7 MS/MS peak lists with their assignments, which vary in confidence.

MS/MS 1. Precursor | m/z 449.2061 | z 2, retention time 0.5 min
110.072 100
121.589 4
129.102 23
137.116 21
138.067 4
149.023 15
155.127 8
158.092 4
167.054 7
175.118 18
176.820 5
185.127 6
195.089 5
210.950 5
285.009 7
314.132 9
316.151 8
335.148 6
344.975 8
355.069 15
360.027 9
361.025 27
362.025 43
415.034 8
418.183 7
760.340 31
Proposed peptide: HGENTSSR[Label:13C(6)15N(4)], uncertain
Ions assigned:
110.072 100 [immonium H]
121.589 4 [unknown]
129.102 23 [unknown]
137.116 21 [unknown]
138.067 4 [unknown]
149.023 15 [unknown]
155.127 8 [unknown]
158.092 4 [unknown]
167.054 7 [unknown]
175.118 18 [unknown]
176.820 5 [unknown]
185.127 6 [y1]
195.089 5 [b2]
210.950 5 [unknown]
285.009 7 [unknown]
314.132 9 [unknown]
316.151 8 [unknown]
335.148 6 [unknown]
344.975 8 [unknown]
355.069 15 [unknown]
360.027 9 [unknown]
361.025 27 [unknown]
362.025 43 [unknown]
415.034 8 [unknown]
418.183 7 [unknown]
760.340 31 [y7]

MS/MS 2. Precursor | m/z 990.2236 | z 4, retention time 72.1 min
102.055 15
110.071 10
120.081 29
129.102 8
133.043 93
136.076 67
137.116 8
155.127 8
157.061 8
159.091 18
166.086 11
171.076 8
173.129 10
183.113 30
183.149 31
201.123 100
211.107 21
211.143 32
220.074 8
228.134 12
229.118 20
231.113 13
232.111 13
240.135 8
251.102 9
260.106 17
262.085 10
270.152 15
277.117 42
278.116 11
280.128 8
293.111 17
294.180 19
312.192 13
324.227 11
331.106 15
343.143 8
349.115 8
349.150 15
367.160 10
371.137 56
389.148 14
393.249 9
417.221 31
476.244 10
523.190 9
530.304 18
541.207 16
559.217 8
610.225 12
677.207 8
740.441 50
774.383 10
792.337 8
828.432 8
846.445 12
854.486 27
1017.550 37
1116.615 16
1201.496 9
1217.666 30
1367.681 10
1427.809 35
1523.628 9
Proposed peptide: EVC[Carbamidomethyl]STC[Carbamidomethyl]VQDFSNC[Carbamidomethyl]SGHLGHIELPLTVYNPLLFDK[Label:13C(6)15N(2)], probable
Elemental formula: C167[13C]6H265N43[15N]2O55S3 | Calculated monoisotopic mass: 3956.8627 Da | Mass error: +0.7 ppm | Cleavages seen: 12 of 33 | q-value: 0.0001 | Organism: Homo sapiens | Order not fixed by the main ion series: E1-V2, S4-L22, P23-L24, P29-L30
Ions assigned:
102.055 15 [a1]
110.071 10 [immonium H]
120.081 29 [immonium F]
129.102 8 [unknown]
133.043 93 [immonium C(cam)]
136.076 67 [immonium Y]
137.116 8 [y1-H2O]
155.127 8 [y1]
157.061 8 [unknown]
159.091 18 [unknown]
166.086 11 [unknown]
171.076 8 [unknown]
173.129 10 [unknown]
183.113 30 [unknown]
183.149 31 [LP-CO internal]
201.123 100 [a2]
211.107 21 [b2-H2O]
211.143 32 [LP internal]
220.074 8 [unknown]
228.134 12 [VQ internal]
229.118 20 [b2]
231.113 13 [unknown]
232.111 13 [VC[Carbamidomethyl]-CO internal]
240.135 8 [unknown]
251.102 9 [unknown]
260.106 17 [VC[Carbamidomethyl] internal]
262.085 10 [TC[Carbamidomethyl] internal]
270.152 15 [y2]
277.117 42 [unknown]
278.116 11 [unknown]
280.128 8 [unknown]
293.111 17 [unknown]
294.180 19 [PLT-H2O internal]
312.192 13 [PLT internal]
324.227 11 [LPL internal]
331.106 15 [C[Carbamidomethyl]ST-H2O internal]
343.143 8 [unknown]
349.115 8 [C[Carbamidomethyl]ST internal]
349.150 15 [FSN internal]
367.160 10 [unknown]
371.137 56 [b3-H2O]
389.148 14 [b3]
393.249 9 [unknown]
417.221 31 [y3]
476.244 10 [unknown]
523.190 9 [unknown]
530.304 18 [y4]
541.207 16 [unknown]
559.217 8 [b5-H2O]
610.225 12 [unknown]
677.207 8 [unknown]
740.441 50 [y6]
774.383 10 [unknown]
792.337 8 [unknown]
828.432 8 [unknown]
846.445 12 [unknown]
854.486 27 [y7]
1017.550 37 [y8]
1116.615 16 [y9]
1201.496 9 [unknown]
1217.666 30 [y10]
1367.681 10 [unknown]
1427.809 35 [y12]
1523.628 9 [unknown]

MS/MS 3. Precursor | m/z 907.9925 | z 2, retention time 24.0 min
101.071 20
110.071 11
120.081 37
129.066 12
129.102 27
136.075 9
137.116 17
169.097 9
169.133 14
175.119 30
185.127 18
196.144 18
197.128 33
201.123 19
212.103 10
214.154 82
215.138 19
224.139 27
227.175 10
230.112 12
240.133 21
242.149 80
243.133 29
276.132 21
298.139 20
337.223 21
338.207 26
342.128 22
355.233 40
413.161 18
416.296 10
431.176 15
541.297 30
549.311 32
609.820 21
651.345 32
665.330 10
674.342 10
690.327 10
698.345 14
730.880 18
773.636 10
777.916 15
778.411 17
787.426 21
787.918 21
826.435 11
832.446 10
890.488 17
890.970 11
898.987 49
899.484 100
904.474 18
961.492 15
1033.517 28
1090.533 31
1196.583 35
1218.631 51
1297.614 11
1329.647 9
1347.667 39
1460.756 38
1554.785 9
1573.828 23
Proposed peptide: QIILEKEETEE[Carbamidomethyl]LKR, outside chance / QIILEKEETE[Carbamidomethyl]ELKR, outside chance
Ions assigned (first sequence):
101.071 20 [a1]
110.071 11 [unknown]
120.081 37 [unknown]
129.066 12 [unknown]
129.102 27 [unknown]
136.075 9 [unknown]
137.116 17 [unknown]
169.097 9 [unknown]
169.133 14 [unknown]
175.119 30 [y1]
185.127 18 [unknown]
196.144 18 [unknown]
197.128 33 [unknown]
201.123 19 [unknown]
212.103 10 [unknown]
214.154 82 [a2]
215.138 19 [LE-CO internal]
224.139 27 [b2-H2O]
227.175 10 [II internal]
230.112 12 [unknown]
240.133 21 [unknown]
242.149 80 [b2]
243.133 29 [LE internal]
276.132 21 [unknown]
298.139 20 [unknown]
337.223 21 [b3-H2O]
338.207 26 [b3-NH3]
342.128 22 [unknown]
355.233 40 [b3]
413.161 18 [unknown]
416.296 10 [y3]
431.176 15 [unknown]
541.297 30 [unknown]
549.311 32 [unknown]
609.820 21 [y9^2]
651.345 32 [unknown]
665.330 10 [y10-H2O^2]
674.342 10 [y10^2]
690.327 10 [unknown]
698.345 14 [unknown]
730.880 18 [y11^2]
773.636 10 [unknown]
777.916 15 [unknown]
778.411 17 [y12-H2O^2]
787.426 21 [y12^2]
787.918 21 [unknown]
826.435 11 [unknown]
832.446 10 [y6]
890.488 17 [unknown]
890.970 11 [unknown]
898.987 49 [precursor-H2O^2]
899.484 100 [precursor-NH3^2]
904.474 18 [unknown]
961.492 15 [y7]
1033.517 28 [unknown]
1090.533 31 [y8]
1196.583 35 [unknown]
1218.631 51 [y9]
1297.614 11 [unknown]
1329.647 9 [unknown]
1347.667 39 [y10]
1460.756 38 [y11]
1554.785 9 [unknown]
1573.828 23 [y12]

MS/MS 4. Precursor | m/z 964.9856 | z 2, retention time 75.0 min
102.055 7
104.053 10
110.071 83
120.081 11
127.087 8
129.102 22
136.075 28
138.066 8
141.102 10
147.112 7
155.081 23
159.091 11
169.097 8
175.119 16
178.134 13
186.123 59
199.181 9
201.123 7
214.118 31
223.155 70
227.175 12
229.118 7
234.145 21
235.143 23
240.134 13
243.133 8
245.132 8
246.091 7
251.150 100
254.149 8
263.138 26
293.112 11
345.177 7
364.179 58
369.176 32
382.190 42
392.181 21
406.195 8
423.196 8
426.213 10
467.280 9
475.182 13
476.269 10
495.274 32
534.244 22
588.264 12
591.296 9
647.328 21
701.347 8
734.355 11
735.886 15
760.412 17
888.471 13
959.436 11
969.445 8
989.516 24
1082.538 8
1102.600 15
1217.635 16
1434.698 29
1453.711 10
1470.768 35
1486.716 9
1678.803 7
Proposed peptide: HLMLPDFDLLE[Methyl]DIESK, probable
Elemental formula: C87H137N19O28S | Calculated monoisotopic mass: 1927.9601 Da | Mass error: -1.8 ppm | Cleavages seen: 10 of 15 | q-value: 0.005 | Organism: Homo sapiens | Order not fixed by the main ion series: H1-L2, P5-D8, I13-E14
Ions assigned:
102.055 7 [immonium E]
104.053 10 [immonium M]
110.071 83 [immonium H]
120.081 11 [immonium F]
127.087 8 [unknown]
129.102 22 [y1-H2O]
136.075 28 [unknown]
138.066 8 [unknown]
141.102 10 [unknown]
147.112 7 [y1]
155.081 23 [unknown]
159.091 11 [unknown]
169.097 8 [unknown]
175.119 16 [unknown]
178.134 13 [unknown]
186.123 59 [unknown]
199.181 9 [LL-CO internal]
201.123 7 [DL-CO internal]
214.118 31 [unknown]
223.155 70 [a2]
227.175 12 [LL internal]
229.118 7 [DL internal]
234.145 21 [y2]
235.143 23 [unknown]
240.134 13 [unknown]
243.133 8 [IE internal]
245.132 8 [LM internal]
246.091 7 [unknown]
251.150 100 [b2]
254.149 8 [unknown]
263.138 26 [unknown]
293.112 11 [unknown]
345.177 7 [y3-H2O]
364.179 58 [b3-H2O]
369.176 32 [unknown]
382.190 42 [b3]
392.181 21 [unknown]
406.195 8 [unknown]
423.196 8 [unknown]
426.213 10 [unknown]
467.280 9 [a4]
475.182 13 [PDFD internal]
476.269 10 [y4]
495.274 32 [b4]
534.244 22 [unknown]
588.264 12 [PDFDL internal]
591.296 9 [y5]
647.328 21 [unknown]
701.347 8 [PDFDLL internal]
734.355 11 [y6]
735.886 15 [unknown]
760.412 17 [unknown]
888.471 13 [unknown]
959.436 11 [unknown]
969.445 8 [b8]
989.516 24 [unknown]
1082.538 8 [b9]
1102.600 15 [unknown]
1217.635 16 [unknown]
1434.698 29 [y12]
1453.711 10 [b12]
1470.768 35 [unknown]
1486.716 9 [unknown]
1678.803 7 [unknown]

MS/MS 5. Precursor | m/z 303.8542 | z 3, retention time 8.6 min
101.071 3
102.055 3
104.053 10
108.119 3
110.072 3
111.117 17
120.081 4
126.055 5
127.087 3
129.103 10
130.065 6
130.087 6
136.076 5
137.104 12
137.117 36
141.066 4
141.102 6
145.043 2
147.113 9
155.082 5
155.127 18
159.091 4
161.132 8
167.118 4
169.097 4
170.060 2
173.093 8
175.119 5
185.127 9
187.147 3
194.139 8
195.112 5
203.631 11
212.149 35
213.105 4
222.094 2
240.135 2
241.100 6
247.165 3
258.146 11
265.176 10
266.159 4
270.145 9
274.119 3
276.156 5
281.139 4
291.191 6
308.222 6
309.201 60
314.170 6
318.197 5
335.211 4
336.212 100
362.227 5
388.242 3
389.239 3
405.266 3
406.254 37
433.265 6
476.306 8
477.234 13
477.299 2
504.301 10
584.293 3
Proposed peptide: K[Label:13C(6)15N(2)]GAAPAPPGK[Label:13C(6)15N(2)], secure
Elemental formula: C28[13C]12H68N8[15N]4O11 | Calculated monoisotopic mass: 908.5414 Da | Mass error: -0.7 ppm | Cleavages seen: 8 of 9 | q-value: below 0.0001 | Organism: Homo sapiens | Order not fixed by the main ion series: K1-G2
Ions assigned:
101.071 3 [unknown]
102.055 3 [unknown]
104.053 10 [unknown]
108.119 3 [unknown]
110.072 3 [unknown]
111.117 17 [unknown]
120.081 4 [unknown]
126.055 5 [unknown]
127.087 3 [PG-CO internal]
129.103 10 [unknown]
130.065 6 [unknown]
130.087 6 [unknown]
136.076 5 [unknown]
137.104 12 [unknown]
137.117 36 [y1-H2O]
141.066 4 [unknown]
141.102 6 [AP-CO internal]
145.043 2 [unknown]
147.113 9 [unknown]
155.082 5 [PG internal]
155.127 18 [y1]
159.091 4 [unknown]
161.132 8 [unknown]
167.118 4 [PP-CO internal]
169.097 4 [AP internal]
170.060 2 [unknown]
173.093 8 [unknown]
175.119 5 [unknown]
185.127 9 [unknown]
187.147 3 [unknown]
194.139 8 [b2]
195.112 5 [PP internal]
203.631 11 [y4^2]
212.149 35 [y2]
213.105 4 [unknown]
222.094 2 [unknown]
240.135 2 [AAP internal]
241.100 6 [unknown]
247.165 3 [b3-H2O]
258.146 11 [unknown]
265.176 10 [b3]
266.159 4 [unknown]
270.145 9 [unknown]
274.119 3 [unknown]
276.156 5 [unknown]
281.139 4 [unknown]
291.191 6 [y3-H2O]
308.222 6 [unknown]
309.201 60 [y3]
314.170 6 [unknown]
318.197 5 [unknown]
335.211 4 [unknown]
336.212 100 [b4]
362.227 5 [unknown]
388.242 3 [y4-H2O]
389.239 3 [unknown]
405.266 3 [unknown]
406.254 37 [y4]
433.265 6 [b5]
476.306 8 [a6]
477.234 13 [unknown]
477.299 2 [unknown]
504.301 10 [b6]
584.293 3 [unknown]

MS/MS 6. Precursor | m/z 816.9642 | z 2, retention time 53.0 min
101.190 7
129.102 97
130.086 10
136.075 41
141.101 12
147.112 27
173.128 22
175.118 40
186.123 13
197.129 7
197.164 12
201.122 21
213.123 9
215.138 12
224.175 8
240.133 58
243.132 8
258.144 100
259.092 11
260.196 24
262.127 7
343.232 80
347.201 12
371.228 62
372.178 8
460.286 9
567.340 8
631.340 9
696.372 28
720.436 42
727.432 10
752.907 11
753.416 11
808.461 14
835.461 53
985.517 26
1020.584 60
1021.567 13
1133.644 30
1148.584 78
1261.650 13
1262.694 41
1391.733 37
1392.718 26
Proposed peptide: KIEEIK[Carbamidomethyl]DFLLTAR, uncertain
Ions assigned:
101.190 7 [unknown]
129.102 97 [unknown]
130.086 10 [unknown]
136.075 41 [unknown]
141.101 12 [unknown]
147.112 27 [unknown]
173.128 22 [unknown]
175.118 40 [y1]
186.123 13 [unknown]
197.129 7 [LT-H2O internal]
197.164 12 [unknown]
201.122 21 [unknown]
213.123 9 [unknown]
215.138 12 [LT internal]
224.175 8 [b2-H2O]
240.133 58 [unknown]
243.132 8 [IE internal]
258.144 100 [unknown]
259.092 11 [EE internal]
260.196 24 [unknown]
262.127 7 [unknown]
343.232 80 [a3]
347.201 12 [y3]
371.228 62 [b3]
372.178 8 [unknown]
460.286 9 [y4]
567.340 8 [y9^2]
631.340 9 [unknown]
696.372 28 [y11^2]
720.436 42 [y6]
727.432 10 [unknown]
752.907 11 [y12^2]
753.416 11 [y12^2 13C]
808.461 14 [precursor-NH3^2]
835.461 53 [y7]
985.517 26 [unknown]
1020.584 60 [y8]
1021.567 13 [unknown]
1133.644 30 [y9]
1148.584 78 [unknown]
1261.650 13 [unknown]
1262.694 41 [y10]
1391.733 37 [y11]
1392.718 26 [unknown]

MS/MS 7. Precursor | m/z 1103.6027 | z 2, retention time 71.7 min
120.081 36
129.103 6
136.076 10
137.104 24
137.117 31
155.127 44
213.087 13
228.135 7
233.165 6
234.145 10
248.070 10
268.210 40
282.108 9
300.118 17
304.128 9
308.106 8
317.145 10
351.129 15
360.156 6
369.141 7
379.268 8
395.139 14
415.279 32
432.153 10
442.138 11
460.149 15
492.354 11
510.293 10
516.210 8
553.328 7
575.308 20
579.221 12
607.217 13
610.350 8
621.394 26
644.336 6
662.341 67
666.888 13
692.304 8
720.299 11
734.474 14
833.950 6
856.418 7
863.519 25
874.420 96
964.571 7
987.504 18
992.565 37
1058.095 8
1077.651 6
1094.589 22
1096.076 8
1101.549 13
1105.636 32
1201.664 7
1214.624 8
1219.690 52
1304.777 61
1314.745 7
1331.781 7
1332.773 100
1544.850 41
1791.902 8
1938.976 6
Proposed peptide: R[Label:13C(6)15N(4)]LVIELEELNLPDSC[Carbamidomethyl]FLK[Label:13C(6)15N(2)], secure
Elemental formula: C86[13C]12H162N18[15N]6O30S | Calculated monoisotopic mass: 2205.1834 Da | Mass error: +3.4 ppm | Cleavages seen: 14 of 17 | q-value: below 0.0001 | Organism: Homo sapiens | Order not fixed by the main ion series: R1-V3, P12-D13
Ions assigned:
120.081 36 [immonium F]
129.103 6 [unknown]
136.076 10 [unknown]
137.104 24 [unknown]
137.117 31 [y1-H2O]
155.127 44 [y1]
213.087 13 [PD internal]
228.135 7 [LN internal]
233.165 6 [unknown]
234.145 10 [unknown]
248.070 10 [SC[Carbamidomethyl] internal]
268.210 40 [y2]
282.108 9 [PDS-H2O internal]
300.118 17 [PDS internal]
304.128 9 [unknown]
308.106 8 [C[Carbamidomethyl]F internal]
317.145 10 [unknown]
351.129 15 [unknown]
360.156 6 [unknown]
369.141 7 [unknown]
379.268 8 [b3]
395.139 14 [SC[Carbamidomethyl]F internal]
415.279 32 [y3]
432.153 10 [unknown]
442.138 11 [unknown]
460.149 15 [PDSC[Carbamidomethyl] internal]
492.354 11 [b4]
510.293 10 [unknown]
516.210 8 [unknown]
553.328 7 [b9^2]
575.308 20 [y4]
579.221 12 [unknown]
607.217 13 [PDSC[Carbamidomethyl]F internal]
610.350 8 [b10^2]
621.394 26 [b5]
644.336 6 [y5-H2O]
662.341 67 [y5]
666.888 13 [b11^2]
692.304 8 [unknown]
720.299 11 [PDSC[Carbamidomethyl]FL internal]
734.474 14 [b6]
833.950 6 [unknown]
856.418 7 [unknown]
863.519 25 [b7]
874.420 96 [y7]
964.571 7 [a8]
987.504 18 [y8]
992.565 37 [b8]
1058.095 8 [unknown]
1077.651 6 [unknown]
1094.589 22 [precursor-H2O^2]
1096.076 8 [unknown]
1101.549 13 [y9]
1105.636 32 [unknown]
1201.664 7 [unknown]
1214.624 8 [y10]
1219.690 52 [b10]
1304.777 61 [a11]
1314.745 7 [unknown]
1331.781 7 [unknown]
1332.773 100 [b11]
1544.850 41 [b13]
1791.902 8 [b15]
1938.976 6 [b16]

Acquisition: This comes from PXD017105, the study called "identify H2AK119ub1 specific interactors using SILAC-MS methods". Taxonomy: Homo sapiens. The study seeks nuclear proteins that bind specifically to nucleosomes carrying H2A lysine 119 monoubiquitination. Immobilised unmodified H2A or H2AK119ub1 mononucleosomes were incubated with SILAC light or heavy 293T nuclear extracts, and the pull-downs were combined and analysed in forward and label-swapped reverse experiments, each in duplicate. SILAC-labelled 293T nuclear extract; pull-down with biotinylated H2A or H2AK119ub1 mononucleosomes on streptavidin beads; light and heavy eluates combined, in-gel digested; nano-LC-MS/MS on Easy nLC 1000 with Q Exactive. Recorded for this sample: strain: HEK293T; material: nuclear extract pull-down; extract: mononucleosome pull-down, in-gel digest; bait: H2AK119ub1 mononucleosome and unmodified H2A mononucleosome mixed. Digested with trypsin. Tandem mass spectra were obtained on Q Exactive by means of HCD fragmentation.